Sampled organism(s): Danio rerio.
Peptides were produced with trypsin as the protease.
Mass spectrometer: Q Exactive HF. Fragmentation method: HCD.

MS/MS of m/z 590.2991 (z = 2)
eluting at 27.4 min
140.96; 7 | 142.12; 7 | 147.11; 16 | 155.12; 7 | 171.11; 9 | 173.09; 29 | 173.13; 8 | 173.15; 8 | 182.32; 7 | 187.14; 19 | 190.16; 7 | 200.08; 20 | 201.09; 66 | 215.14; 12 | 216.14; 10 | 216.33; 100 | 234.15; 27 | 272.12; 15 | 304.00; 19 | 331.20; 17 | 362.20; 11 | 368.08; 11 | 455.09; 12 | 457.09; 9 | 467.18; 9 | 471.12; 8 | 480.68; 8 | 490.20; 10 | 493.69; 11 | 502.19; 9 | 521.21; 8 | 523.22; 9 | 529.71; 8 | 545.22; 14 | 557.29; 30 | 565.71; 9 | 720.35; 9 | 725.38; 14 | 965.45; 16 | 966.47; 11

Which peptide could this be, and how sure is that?
1) LTSSAYPEPSK - very strong, 99%

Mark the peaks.
| m/z | ion |
|---|---|
| 147.11 | y1 |
| 234.15 | y2 |
| 331.20 | y3 |
| 557.29 | y5 |
| 965.45 | y9 |
| 215.14 | b2 |
| 720.35 | b7 |
| 216.14 | y2-H2O |
| 187.14 | a2 |

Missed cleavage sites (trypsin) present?
None.

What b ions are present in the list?
b2 and b7.

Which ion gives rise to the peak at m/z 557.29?
m/z 557.29: y5, the last 5 residues (PEPSK), charge 1+.

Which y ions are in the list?
y1, y2, y3, y5 and y9.